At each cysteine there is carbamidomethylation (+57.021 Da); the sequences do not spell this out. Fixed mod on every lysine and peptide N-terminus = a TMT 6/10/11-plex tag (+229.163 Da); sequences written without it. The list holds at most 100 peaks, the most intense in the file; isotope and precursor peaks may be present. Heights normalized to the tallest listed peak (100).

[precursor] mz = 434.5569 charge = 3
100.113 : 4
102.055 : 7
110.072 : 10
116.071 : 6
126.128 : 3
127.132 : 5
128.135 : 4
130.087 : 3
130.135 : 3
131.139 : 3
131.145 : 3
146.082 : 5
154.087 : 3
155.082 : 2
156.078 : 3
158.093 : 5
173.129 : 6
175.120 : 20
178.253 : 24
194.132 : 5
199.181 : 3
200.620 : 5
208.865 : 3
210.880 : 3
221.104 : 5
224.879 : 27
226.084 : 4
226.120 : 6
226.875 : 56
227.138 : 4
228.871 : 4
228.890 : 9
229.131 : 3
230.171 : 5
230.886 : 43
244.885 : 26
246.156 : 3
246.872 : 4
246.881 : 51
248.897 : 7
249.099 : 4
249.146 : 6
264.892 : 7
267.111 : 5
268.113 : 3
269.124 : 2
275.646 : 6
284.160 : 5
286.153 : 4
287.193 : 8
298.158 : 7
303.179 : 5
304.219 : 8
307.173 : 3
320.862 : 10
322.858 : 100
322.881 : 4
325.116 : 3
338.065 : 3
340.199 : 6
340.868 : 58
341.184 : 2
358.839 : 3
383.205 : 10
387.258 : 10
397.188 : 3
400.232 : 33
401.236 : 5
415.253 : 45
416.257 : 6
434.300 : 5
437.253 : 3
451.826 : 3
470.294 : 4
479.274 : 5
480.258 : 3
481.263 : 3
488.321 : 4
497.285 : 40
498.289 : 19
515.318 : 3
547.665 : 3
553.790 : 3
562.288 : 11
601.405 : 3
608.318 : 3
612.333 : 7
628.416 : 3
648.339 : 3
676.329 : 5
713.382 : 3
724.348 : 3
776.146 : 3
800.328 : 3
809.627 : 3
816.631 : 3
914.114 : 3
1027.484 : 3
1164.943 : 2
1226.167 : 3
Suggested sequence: GQM[Oxidation]NEPPGAR 0.99
Chemical formula: C50[13C]4H89N16[15N]O18S; Calculated monoisotopic mass: 1300.6397 Da; Error: +7.1 ppm; Share of listed intensity explained: 32%; Bonds covered: 9 of 9; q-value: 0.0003; Taxon: Desulfitobacterium hafniense; Specificity: one end was not made by the enzyme; Order taken from the database: none
Ion assignments: b2 = 415.253; y5 = 497.285; y4 = 400.232; y1 = 175.120; b3-CH4SO = 498.289; b3 = 562.288; a2 = 387.258; y4-NH3 = 383.205; b1 = 287.193; imm(E) = 102.055; b4-CH4SO = 612.333; b2 iso1 = 416.257; internal PGA = 226.120; y5 2+ = 249.146; y3 = 303.179; y4 2+ = 200.620; reporter = 127.132; cleaved tag = 230.171; y1-NH3 = 158.093; b4 = 676.329; y4 iso1 = 401.236; y3-NH3 = 286.153; reporter = 128.135; y5-NH3 = 480.258; reporter = 130.135; reporter = 131.139; y2-NH3 = 229.131; reporter = 131.145; a4 = 648.339; reporter = 126.128; y6-H2O = 608.318; y2 = 246.156

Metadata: The sample was taken from Desulfitobacterium hafniense DCB-2. Sample conditions: strain: DCB-2; material: cells; extract: OFF-Gel peptide fraction; fraction: 08. The protein sample was treated with trypsin for digestion. Setup: Orbitrap Fusion Lumos, HCD.